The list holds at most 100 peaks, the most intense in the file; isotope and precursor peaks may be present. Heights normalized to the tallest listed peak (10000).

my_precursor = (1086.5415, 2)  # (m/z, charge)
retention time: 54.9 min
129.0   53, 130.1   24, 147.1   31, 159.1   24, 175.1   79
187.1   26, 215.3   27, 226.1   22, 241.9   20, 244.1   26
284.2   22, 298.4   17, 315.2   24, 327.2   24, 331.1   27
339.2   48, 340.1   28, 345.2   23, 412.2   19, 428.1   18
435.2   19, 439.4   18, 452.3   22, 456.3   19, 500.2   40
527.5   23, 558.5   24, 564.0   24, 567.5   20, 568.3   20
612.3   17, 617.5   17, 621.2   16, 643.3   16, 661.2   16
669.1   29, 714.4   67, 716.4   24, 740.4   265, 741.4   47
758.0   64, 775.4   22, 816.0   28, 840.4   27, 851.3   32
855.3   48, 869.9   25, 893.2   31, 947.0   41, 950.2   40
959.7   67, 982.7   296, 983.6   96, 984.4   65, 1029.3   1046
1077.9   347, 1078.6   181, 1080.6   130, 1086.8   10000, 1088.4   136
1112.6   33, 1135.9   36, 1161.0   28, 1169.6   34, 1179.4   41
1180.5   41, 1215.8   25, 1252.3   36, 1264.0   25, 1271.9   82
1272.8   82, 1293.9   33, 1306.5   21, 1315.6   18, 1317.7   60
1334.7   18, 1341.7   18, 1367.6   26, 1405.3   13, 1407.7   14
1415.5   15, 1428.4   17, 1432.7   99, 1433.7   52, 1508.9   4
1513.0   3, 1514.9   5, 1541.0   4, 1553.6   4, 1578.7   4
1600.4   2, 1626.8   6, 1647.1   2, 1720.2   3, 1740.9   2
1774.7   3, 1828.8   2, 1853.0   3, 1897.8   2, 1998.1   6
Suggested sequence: DGTGVVEFVRKEDMTYAVR
Confidence: secure
Modified residues: none; Molecular formula: C94H150N26O31S; Theoretical neutral mass: 2171.0681 Da; Bonds covered: 10 of 18; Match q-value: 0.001; Protein match: Serine/arginine-rich splicing factor 1 (Srsf1, Q6PDM2); Species: Mus musculus; Neutral mass: 2171.068 Da
Peak identities:
m/z 1029.3: y18 2+
m/z 1077.9: prec-H2O 2+
m/z 740.4: y6
m/z 1432.7: b13
m/z 175.1: y1
m/z 984.4: y8
m/z 758.0: y12 2+
m/z 1317.7: b12
m/z 1433.7: b13 isotope
m/z 855.3: y7
m/z 741.4: y6 isotope
m/z 1112.6: y9
m/z 331.1: b4
m/z 1367.6: y11
m/z 327.2: y3-H2O
m/z 345.2: y3
m/z 412.2: b5-H2O

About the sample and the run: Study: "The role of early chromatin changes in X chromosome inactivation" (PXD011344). Species of origin: Mus musculus. The sample: strain: TX1072 female embryonic stem cell line or derived clone; material: embryonic stem cell nuclear extract; extract: anti-FLAG immunoprecipitation, on-bead digest. Proteolysis was carried out with trypsin. For these measurements the instrument was Orbitrap Fusion and fragmentation was done by HCD. Low-resolution MS/MS; allow 0.5 m/z on fragment masses.